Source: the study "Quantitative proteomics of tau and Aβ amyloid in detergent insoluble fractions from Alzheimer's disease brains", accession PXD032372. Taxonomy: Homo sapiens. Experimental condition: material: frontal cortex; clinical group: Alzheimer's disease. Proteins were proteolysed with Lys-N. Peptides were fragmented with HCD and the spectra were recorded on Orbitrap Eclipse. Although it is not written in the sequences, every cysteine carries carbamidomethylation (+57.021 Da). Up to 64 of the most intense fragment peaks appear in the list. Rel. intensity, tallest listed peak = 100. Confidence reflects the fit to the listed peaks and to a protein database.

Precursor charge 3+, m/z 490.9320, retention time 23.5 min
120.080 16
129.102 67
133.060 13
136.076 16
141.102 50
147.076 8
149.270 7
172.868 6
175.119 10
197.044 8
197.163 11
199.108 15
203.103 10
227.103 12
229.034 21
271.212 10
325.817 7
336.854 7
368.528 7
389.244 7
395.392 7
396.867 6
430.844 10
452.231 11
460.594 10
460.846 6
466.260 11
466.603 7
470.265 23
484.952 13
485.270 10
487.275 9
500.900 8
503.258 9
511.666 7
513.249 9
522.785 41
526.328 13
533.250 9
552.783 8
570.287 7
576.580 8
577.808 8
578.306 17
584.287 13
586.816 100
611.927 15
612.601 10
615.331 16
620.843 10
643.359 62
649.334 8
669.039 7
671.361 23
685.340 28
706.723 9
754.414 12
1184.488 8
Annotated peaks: no assignments
Matches: no confident match
Neutral mass: 1469.774 Da